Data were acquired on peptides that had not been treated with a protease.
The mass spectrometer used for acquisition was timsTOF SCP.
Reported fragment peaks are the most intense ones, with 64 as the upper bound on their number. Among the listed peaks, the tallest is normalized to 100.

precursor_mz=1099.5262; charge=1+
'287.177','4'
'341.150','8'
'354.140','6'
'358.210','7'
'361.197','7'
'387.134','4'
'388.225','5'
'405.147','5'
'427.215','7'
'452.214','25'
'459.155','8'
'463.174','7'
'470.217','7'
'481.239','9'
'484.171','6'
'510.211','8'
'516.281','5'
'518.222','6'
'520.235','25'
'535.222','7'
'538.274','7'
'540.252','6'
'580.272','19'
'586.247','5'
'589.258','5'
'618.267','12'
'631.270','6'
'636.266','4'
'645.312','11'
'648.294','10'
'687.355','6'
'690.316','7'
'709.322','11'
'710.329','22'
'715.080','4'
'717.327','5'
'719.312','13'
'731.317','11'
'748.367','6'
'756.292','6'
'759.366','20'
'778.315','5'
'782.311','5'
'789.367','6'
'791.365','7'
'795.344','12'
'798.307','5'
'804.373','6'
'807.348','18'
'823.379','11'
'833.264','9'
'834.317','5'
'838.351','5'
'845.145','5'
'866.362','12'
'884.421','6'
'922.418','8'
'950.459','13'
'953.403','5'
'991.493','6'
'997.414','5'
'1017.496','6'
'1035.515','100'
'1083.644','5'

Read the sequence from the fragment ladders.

The 1+ precursor ion, m/z 1099.5262, has neutral mass 1098.519 Da.

y ladder, starting at 19.018 for water plus a proton, read from the C-terminus:
y(n) 452.214: +433.196 = a gap, left open
y(n) 580.272: +128.058 = Q
y(n) 709.322: +129.050 = E
Whole peptide (MH+) minus the last y ion: 390.20 = a gap, left open

Take a proton (1.007) as the start and read the b series from the N-terminus:
b(n) 520.235: +519.228 = a gap, left open
b(n) 648.294: +128.059 = Q
b(n) 795.344: +147.050 = M(+15.99)
b(n) 866.362: +71.018 = A
b(n) 953.403: +87.041 = S
Step from the last b ion to MH+ less water: 128.11 = K

Combined: (390.20 Da)EQM(ox)ASK. These steps give only the mass of each gap.

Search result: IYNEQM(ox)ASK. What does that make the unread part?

The gap of 390.20 is IYN, calculated 390.190.
The whole peptide comes to 1098.502 Da, against 1098.519 measured.

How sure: high, 99%
Assignments: internal-EQM(ox)-H2O at 387.134; internal-EQM(ox) at 405.147; y4 at 452.214; y5-CH4SO at 516.281; b4 at 520.235; y5 at 580.272; b5-NH3 at 631.270; y6-CH4SO at 645.312; b5 at 648.294; y6 at 709.322; y7-CH4SO at 759.366; b6-NH3 at 778.315; b6 at 795.344; b7 at 866.362; y8-CH4SO at 922.418; b8 at 953.403; p-CH4SO at 1035.515